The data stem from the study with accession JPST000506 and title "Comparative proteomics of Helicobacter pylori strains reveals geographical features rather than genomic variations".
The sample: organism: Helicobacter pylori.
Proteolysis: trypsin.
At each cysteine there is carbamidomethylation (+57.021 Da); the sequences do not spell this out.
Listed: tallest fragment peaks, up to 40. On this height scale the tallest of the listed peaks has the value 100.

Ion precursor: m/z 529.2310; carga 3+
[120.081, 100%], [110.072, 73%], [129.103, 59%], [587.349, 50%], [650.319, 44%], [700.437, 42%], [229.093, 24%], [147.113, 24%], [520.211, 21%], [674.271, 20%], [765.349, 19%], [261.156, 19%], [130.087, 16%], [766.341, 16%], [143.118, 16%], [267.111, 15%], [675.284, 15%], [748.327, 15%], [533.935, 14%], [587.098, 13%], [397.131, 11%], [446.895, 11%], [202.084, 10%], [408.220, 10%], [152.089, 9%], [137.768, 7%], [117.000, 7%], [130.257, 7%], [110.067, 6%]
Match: SNKDDNFDEM(+15.99)INK
Assignment confidence: high
Modified residues: oxidation on M10 | Elemental formula: C64H100N18O27S | Calculated mass: 1584.6726 Da | Precursor error: -0.9 ppm | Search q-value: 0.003 | Observed mass: 1584.671 Da | Order taken from the database: S1-N2, K3-N6, E9-I11
Labelled peaks:
  120.081 imm F
  129.103 y1-H2O+
  130.087 y1-NH3+
  147.113 y1+
  202.084 b2+
  261.156 y2+
  650.319 y5+
  674.271 b6+
  748.327 y6-NH3+
  765.349 y6+